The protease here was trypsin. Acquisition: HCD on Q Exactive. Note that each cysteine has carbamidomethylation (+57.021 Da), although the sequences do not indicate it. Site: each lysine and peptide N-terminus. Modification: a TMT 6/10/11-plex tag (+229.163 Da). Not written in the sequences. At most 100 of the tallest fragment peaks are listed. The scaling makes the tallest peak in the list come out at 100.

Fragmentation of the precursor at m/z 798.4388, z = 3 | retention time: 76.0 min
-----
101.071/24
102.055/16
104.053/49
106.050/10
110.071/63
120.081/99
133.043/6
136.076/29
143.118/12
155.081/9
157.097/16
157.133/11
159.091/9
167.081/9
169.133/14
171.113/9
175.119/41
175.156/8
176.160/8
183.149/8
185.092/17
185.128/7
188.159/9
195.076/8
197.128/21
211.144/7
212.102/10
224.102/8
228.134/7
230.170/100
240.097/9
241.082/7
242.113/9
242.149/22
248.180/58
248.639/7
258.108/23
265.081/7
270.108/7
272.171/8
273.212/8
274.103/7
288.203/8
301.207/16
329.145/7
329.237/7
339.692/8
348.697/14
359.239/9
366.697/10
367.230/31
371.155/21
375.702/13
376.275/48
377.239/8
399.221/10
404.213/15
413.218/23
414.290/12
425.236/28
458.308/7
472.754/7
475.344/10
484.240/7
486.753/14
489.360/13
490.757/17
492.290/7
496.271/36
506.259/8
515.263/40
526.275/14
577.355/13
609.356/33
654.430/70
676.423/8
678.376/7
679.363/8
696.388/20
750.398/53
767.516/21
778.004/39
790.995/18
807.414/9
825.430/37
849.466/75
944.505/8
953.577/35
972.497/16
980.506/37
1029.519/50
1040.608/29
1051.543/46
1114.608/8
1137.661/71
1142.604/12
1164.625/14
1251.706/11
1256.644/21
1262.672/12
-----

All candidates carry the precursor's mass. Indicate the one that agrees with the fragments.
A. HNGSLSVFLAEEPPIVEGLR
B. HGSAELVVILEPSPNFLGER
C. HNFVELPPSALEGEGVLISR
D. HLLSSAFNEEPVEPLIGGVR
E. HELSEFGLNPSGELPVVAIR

Choose E, HELSEFGLNPSGELPVVAIR. Number of matched b and y ions: 5 for A, 2 for B, 2 for C, 3 for D and 25 for E.

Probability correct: 99%
Fragment annotation: 175.12 = y1, 288.20 = y2, 359.24 = y3, 458.31 = y4, 654.43 = y6, 767.52 = y7, 953.58 = y9, 1040.61 = y10, 1137.66 = y11, 1251.71 = y12, 849.47 = y16^2+, 367.23 = b1, 496.27 = b2, 248.64 = b2^2+, 609.36 = b3, 696.39 = b4, 348.70 = b4^2+, 825.43 = b5, 413.22 = b5^2+, 972.50 = b6, 486.75 = b6^2+, 1029.52 = b7, 515.26 = b7^2+, 1142.60 = b8, 1256.64 = b9, 678.38 = b4-H2O, 339.69 = b4-H2O^2+, 807.41 = b5-H2O, 404.21 = b5-H2O^2+, 506.26 = b7-H2O^2+, 944.51 = a6, 1114.61 = a8, 143.12 = internal GL-CO, 157.10 = internal PS-CO, 157.13 = internal AI-CO, 167.08 = internal PS-H2O, 169.13 = internal PV-CO, 171.11 = internal GL, 183.15 = internal LP-CO, 185.09 = internal PS, 185.13 = internal AI, 197.13 = internal PV, 211.14 = internal LP, 212.10 = internal NP, 224.10 = internal PSG-H2O, 228.13 = internal LN, 242.11 = internal PSG, 274.10 = internal SGE, 371.16 = internal PSGE, 484.24 = internal PSGEL, 102.06 = imm. E, 110.07 = imm. H, 120.08 = imm. F, 230.17 = whole tag